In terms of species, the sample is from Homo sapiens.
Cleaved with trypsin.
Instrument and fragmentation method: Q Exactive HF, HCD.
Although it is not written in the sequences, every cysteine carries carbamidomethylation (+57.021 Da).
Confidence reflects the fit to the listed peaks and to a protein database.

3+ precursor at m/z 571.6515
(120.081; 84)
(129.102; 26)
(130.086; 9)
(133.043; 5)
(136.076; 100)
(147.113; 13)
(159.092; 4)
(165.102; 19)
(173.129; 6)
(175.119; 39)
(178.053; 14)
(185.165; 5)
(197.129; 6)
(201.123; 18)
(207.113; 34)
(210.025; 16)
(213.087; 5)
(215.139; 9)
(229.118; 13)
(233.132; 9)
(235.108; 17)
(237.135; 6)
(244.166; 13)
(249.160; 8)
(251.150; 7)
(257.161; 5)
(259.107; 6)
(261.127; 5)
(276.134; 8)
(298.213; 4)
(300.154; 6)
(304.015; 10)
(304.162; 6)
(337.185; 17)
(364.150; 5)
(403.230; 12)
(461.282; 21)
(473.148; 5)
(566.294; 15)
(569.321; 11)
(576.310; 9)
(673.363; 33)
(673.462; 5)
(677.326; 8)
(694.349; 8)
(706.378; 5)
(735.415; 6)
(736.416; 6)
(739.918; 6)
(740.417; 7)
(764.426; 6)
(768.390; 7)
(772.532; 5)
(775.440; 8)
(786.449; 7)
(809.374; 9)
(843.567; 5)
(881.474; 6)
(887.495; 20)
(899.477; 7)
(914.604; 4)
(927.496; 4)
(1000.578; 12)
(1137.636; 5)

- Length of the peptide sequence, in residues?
  A total of 15 residues.

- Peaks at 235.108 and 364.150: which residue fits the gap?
  The residue mass of glutamate (E) is 129.043, which matches the gap of 129.042.

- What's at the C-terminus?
  Residue: arginine (R).

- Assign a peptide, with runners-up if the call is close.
  YAEIVHLTLPDGTKR
Chance of being right: 0.99

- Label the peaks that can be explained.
  * 175.119 = y1
* 461.282 = y4
* 673.363 = y6
* 337.185 = y6 2+
* 786.449 = y7
* 887.495 = y8
* 1000.578 = y9
* 739.918 = y13 2+
* 775.440 = y14 2+
* 235.108 = b2
* 364.150 = b3
* 927.496 = b8
* 1137.636 = b10
* 569.321 = b10 2+
* 207.113 = a2
* 197.129 = int(LT-H2O)
* 213.087 = int(PD)
* 215.139 = int(LT)
* 237.135 = int(VH)
* 251.150 = int(HL)
* 136.076 = imm Y
* 740.417 = y13 2+ M+1
Likely co-fragmented peptide: DLAAVLVVSKK (2+, m/z 571.86): y1 147.113, b2 229.118, b3 300.154, y6 673.462, y7 772.532, y8 843.567, y9 914.604